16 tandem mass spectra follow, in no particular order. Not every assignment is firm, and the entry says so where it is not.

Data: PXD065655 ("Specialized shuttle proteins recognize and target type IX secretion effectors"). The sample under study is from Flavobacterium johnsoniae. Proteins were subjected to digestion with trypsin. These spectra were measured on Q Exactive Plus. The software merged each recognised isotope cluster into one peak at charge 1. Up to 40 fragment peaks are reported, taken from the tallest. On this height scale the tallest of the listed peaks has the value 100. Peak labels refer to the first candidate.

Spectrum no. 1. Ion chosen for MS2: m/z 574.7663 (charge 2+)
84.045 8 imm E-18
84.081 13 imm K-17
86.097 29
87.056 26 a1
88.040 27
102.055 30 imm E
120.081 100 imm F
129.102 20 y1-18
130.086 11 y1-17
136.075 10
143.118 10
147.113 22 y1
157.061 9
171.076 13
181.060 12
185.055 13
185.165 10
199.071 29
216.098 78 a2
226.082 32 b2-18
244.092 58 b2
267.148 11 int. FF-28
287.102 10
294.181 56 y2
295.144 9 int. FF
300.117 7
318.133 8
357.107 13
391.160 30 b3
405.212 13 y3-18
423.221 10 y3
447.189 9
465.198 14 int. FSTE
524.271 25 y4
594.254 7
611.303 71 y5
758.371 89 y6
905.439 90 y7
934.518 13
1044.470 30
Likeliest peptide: NEFFSTEFK
Probability: 99%
Also possible: none found
Theoretical neutral mass: 1147.5186 Da

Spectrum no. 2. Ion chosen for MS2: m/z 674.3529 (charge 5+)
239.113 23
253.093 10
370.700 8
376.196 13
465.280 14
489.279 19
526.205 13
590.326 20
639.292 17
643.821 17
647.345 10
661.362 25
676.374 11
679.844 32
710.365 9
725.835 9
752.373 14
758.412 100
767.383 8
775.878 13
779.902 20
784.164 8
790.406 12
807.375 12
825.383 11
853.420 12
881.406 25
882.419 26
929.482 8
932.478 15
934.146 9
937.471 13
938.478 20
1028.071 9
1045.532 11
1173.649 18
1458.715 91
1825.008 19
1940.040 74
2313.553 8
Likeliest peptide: unassigned

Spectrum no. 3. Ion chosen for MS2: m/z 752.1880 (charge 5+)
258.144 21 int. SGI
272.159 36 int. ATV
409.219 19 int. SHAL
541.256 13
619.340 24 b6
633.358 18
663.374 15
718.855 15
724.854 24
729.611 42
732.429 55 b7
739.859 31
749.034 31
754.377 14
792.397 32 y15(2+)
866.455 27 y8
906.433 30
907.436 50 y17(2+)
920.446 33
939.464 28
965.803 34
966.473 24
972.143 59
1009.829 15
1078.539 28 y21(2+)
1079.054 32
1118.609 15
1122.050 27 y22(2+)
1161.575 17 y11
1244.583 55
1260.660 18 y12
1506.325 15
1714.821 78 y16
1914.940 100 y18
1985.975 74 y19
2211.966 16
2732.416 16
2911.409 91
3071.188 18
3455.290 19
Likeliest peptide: IVVYSGILPVTQDESGLATVMGHEVSHALANHGAQR
Probability: 90%
Also possible: none found
Theoretical neutral mass: 3755.9053 Da; Taxon: Flavobacterium johnsoniae

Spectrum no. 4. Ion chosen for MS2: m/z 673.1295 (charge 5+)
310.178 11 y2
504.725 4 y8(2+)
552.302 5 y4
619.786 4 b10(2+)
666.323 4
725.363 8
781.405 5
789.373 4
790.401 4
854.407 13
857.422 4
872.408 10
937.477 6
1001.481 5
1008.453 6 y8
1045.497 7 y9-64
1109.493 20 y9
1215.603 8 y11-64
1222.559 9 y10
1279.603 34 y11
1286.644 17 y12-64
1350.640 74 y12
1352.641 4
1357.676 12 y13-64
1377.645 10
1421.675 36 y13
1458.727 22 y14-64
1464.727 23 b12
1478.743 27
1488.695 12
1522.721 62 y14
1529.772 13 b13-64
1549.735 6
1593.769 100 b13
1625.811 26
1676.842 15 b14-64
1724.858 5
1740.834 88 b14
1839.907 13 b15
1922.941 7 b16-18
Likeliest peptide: DPNEKRDHM(+15.99)VLLEFVTAAGITHGM(+15.99)DELYK
Probability: 90%
Also possible: none found
Theoretical neutral mass: 3360.6119 Da; Taxon: Aequorea victoria

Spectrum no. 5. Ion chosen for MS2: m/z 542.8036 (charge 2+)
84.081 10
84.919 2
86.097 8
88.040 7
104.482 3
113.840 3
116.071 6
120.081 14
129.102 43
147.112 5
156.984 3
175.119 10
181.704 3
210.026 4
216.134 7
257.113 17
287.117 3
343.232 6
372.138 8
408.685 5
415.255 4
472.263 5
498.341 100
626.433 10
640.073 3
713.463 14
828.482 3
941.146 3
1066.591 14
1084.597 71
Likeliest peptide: not identified

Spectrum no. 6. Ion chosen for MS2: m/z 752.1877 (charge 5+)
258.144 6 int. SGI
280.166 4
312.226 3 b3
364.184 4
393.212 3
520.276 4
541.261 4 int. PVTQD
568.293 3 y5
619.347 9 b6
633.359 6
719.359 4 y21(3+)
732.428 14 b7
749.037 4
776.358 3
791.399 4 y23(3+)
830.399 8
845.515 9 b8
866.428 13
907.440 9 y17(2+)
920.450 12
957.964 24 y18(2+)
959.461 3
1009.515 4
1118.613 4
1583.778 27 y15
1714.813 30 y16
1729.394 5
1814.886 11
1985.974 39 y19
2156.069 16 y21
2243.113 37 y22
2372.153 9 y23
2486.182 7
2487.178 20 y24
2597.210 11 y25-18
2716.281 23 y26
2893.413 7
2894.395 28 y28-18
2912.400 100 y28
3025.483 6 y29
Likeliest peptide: IVVYSGILPVTQDESGLATVMGHEVSHALANHGAQR
Probability: 90%
Also possible: none found
Theoretical neutral mass: 3755.9053 Da; Taxon: Flavobacterium johnsoniae

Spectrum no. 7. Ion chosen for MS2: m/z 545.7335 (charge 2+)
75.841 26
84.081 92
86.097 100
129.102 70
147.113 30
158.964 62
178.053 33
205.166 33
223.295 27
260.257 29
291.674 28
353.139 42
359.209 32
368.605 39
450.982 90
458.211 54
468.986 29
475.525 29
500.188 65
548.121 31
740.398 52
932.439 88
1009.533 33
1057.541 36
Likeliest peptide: no reliable match

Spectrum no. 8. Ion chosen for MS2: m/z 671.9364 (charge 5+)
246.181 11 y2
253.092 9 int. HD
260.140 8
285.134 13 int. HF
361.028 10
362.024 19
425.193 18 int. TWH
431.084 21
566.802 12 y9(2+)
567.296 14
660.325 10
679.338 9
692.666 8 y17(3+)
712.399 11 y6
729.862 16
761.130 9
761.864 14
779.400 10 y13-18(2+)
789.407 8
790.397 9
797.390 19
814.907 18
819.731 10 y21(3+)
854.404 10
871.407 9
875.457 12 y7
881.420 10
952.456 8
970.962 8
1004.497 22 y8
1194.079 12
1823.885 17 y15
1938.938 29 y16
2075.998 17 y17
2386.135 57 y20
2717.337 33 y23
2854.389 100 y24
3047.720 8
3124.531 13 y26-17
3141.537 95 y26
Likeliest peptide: TLTWHFIAPNVHDFTWAADKEYTHDIVK
Probability: 90%
Also possible: none found
Theoretical neutral mass: 3354.6462 Da

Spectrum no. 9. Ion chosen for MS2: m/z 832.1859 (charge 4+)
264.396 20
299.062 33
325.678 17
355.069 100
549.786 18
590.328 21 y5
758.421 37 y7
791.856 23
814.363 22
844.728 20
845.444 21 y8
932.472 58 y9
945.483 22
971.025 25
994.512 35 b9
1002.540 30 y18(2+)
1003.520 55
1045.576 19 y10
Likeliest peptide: IITHPNFNGNTLDNDIM(+15.99)LIKLSSPATLNSR
Probability: 60%
Also possible: something else 40%

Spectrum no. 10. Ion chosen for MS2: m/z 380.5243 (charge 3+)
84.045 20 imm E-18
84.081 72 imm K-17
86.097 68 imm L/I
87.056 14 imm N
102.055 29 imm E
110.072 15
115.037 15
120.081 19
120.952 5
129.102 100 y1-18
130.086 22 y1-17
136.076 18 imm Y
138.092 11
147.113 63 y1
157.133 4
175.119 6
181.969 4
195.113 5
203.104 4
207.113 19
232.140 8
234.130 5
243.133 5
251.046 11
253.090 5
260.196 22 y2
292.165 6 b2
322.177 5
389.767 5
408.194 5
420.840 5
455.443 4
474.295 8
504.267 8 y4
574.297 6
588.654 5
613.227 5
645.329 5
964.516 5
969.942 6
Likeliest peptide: KYTENEDIK
Probability: 98%
Also possible: none found
Theoretical neutral mass: 1138.5506 Da; Taxon: Flavobacterium johnsoniae

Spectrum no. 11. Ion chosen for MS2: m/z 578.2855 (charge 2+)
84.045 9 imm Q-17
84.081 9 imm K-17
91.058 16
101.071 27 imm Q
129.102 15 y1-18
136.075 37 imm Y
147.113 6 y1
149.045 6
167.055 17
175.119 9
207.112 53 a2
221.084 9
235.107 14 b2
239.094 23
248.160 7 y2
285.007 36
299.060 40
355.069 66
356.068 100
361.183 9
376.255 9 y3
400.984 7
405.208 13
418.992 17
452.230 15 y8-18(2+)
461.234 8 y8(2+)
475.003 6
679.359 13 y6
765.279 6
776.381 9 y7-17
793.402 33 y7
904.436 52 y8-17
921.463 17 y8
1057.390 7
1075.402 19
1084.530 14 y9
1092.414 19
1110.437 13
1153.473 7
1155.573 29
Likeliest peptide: AYQNTSDKTK
Probability: 99%
Also possible: none found
Theoretical neutral mass: 1154.5568 Da

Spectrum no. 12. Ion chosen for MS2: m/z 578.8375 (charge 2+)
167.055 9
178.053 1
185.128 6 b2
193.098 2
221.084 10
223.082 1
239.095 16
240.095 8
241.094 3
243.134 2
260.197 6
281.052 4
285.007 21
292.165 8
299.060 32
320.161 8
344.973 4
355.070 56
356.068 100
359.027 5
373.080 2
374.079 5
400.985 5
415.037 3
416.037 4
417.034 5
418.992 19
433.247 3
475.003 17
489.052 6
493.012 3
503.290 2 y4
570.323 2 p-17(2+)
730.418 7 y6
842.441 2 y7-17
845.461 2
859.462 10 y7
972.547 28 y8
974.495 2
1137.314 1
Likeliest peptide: AIIENINNKK
Probability: 90%
Also possible: none found
Theoretical neutral mass: 1155.6612 Da; Taxon: Flavobacterium johnsoniae

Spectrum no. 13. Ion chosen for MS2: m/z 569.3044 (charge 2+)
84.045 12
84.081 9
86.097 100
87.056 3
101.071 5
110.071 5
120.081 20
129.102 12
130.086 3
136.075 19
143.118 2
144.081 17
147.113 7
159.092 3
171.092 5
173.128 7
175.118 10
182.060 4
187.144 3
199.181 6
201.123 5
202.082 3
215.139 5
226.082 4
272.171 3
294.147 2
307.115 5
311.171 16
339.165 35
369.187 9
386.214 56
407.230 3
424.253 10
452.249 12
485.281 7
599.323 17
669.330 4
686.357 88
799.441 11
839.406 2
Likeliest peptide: no peptide assigned

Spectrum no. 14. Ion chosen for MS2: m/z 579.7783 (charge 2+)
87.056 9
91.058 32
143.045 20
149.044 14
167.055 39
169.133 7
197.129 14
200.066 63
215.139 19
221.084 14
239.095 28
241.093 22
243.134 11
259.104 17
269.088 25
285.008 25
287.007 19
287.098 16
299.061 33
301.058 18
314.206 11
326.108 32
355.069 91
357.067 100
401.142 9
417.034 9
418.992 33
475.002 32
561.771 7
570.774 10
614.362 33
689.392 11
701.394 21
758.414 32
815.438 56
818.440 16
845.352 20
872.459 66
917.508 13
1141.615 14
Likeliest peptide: no confident match

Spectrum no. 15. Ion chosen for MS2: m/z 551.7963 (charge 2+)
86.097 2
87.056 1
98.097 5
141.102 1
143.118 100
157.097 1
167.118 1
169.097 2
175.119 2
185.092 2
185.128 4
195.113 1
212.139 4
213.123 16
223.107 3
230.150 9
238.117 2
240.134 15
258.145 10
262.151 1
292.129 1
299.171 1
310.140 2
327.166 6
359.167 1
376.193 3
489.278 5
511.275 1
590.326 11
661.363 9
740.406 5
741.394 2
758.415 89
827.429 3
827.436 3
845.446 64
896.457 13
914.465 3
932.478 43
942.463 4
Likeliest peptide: no confident match

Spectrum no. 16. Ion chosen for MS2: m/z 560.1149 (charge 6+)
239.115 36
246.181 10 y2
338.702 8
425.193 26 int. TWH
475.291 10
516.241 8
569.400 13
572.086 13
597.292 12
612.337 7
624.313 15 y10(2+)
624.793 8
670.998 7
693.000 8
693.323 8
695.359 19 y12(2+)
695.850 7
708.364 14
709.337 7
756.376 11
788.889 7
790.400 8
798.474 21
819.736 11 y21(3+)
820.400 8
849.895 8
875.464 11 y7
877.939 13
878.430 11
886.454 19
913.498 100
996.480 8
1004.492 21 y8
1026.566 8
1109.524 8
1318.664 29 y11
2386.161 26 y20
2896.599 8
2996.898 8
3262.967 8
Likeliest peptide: TLTWHFIAPNVHDFTWAADKEYTHDIVK
Probability: 90%
Also possible: none found
Theoretical neutral mass: 3354.6462 Da